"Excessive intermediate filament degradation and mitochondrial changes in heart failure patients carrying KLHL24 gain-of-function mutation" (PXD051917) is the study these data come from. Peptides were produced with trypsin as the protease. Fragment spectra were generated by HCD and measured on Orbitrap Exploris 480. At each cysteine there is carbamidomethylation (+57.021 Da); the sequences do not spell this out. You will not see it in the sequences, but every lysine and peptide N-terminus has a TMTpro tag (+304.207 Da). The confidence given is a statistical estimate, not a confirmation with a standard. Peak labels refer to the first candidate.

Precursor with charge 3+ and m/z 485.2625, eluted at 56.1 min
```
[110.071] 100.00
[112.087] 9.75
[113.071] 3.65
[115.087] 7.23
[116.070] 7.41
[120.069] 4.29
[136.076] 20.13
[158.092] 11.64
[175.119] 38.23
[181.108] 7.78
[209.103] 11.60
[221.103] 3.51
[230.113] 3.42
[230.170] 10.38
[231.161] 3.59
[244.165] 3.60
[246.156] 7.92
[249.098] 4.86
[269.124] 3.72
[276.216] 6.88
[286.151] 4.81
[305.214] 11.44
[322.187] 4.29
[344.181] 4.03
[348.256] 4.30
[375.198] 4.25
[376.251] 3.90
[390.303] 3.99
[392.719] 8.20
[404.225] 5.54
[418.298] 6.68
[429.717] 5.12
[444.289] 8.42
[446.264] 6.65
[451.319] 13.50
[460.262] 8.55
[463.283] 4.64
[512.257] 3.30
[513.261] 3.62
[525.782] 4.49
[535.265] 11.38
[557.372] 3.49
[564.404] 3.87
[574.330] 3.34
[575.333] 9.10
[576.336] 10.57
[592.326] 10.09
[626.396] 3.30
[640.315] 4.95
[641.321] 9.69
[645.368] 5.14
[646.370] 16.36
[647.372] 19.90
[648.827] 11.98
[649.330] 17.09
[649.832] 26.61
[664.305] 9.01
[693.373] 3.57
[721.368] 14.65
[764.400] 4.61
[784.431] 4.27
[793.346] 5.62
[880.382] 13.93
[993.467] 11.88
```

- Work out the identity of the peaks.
  112.087	imm R-NH3
158.092	y1-NH3
175.119	y1
231.161	b1++
286.151	y2-NH3
305.214	intact tag
404.225	y3
460.262	b5++
525.782	b6++
535.265	y4
557.372	b2-NH3
664.305	y5
793.346	y6
880.382	y7
993.467	y8

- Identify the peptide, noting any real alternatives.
  RLSEEMTQR
Estimated confidence: 99%

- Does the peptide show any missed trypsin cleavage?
  The enzyme failed to cut after R1, giving a count of 1.

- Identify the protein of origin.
  Vacuolar protein-sorting-associated protein 36 (VPS36, Q86VN1), residues 121 to 129.